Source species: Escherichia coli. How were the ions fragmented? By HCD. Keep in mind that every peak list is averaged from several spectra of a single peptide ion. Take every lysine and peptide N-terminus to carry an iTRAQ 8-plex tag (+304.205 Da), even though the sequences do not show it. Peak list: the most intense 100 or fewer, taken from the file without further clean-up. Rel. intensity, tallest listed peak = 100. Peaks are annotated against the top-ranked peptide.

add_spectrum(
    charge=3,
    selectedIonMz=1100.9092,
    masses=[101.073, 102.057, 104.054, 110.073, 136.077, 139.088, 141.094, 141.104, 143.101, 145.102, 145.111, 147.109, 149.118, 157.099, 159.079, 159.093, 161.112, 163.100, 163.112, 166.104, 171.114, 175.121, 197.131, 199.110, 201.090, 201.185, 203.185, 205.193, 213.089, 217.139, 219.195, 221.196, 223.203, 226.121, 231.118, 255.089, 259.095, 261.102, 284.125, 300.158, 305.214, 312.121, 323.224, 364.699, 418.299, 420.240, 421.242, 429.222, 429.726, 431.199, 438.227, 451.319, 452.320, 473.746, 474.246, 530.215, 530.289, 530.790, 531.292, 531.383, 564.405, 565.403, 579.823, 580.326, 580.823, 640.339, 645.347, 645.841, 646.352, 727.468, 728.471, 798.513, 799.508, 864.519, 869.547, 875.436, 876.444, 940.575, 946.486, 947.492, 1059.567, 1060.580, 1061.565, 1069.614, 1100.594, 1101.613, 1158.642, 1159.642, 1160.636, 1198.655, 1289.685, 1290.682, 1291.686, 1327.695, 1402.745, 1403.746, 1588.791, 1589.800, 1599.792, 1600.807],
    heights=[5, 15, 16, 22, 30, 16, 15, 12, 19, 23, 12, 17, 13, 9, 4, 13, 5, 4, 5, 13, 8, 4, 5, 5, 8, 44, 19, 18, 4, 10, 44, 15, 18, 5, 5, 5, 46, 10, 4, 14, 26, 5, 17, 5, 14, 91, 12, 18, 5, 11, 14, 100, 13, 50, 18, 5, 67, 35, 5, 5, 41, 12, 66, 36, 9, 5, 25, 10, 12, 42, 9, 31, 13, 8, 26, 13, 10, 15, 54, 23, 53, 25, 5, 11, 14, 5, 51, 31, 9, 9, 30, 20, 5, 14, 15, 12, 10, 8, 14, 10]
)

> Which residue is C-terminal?
Residue: lysine (K).

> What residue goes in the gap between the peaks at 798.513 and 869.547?
The residue matching the gap of 71.034 is alanine (A), residue mass 71.037.

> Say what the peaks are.
101.073 -> imm. Q; 102.057 -> imm. E; 104.054 -> imm. M; 136.077 -> imm. Y; 159.079 -> internal SA; 171.114 -> internal IG; 201.090 -> internal EA; 226.121 -> internal PQ; 231.118 -> internal VM; 259.095 -> internal EE; 300.158 -> internal IGE; 305.214 -> tag ion; 420.240 -> b1+; 421.242 -> b1+ iso1; 431.199 -> internal MIGE; 451.319 -> y1+; 452.320 -> y1+ iso1; 564.405 -> y2+; 565.403 -> y2+ iso1; 640.339 -> internal PQTEAI; 645.347 -> b3+; 646.352 -> b3+ iso1; 727.468 -> y3+; 728.471 -> y3+ iso1; 798.513 -> y4+; 799.508 -> y4+ iso1; 869.547 -> y5+; 875.436 -> b5+; 876.444 -> b5+ iso1; 940.575 -> y6+; 946.486 -> b6+; 947.492 -> b6+ iso1; 1059.567 -> b7+; 1060.580 -> b7+ iso1; 1069.614 -> y7+; 1158.642 -> b8+; 1159.642 -> b8+ iso1; 1160.636 -> b8+ iso2; 1198.655 -> y8+; 1289.685 -> b9+; 1290.682 -> b9+ iso1; 1291.686 -> b9+ iso2; 1327.695 -> y9+; 1402.745 -> b10+; 1403.746 -> b10+ iso1; 1588.791 -> b12+; 1589.800 -> b12+ iso1; 1599.792 -> y13+; 1600.807 -> y13+ iso1

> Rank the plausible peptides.
1. DPQTEAIVMIGEIGGSAEEEAAAYIK | 99%

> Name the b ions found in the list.
b1, b3, b5, b6, b7, b8, b9, b10 and b12.

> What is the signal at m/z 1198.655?
Peak at m/z 1198.655, assigned y8+: the last 8 residues (EEAAAYIK), charge 1+.

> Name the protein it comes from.
Succinate--CoA ligase [ADP-forming] subunit alpha (sucD, P0AGE9), residues 198 to 223.

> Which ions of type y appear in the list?
y1, y2, y3, y4, y5, y6, y7, y8, y9 and y13.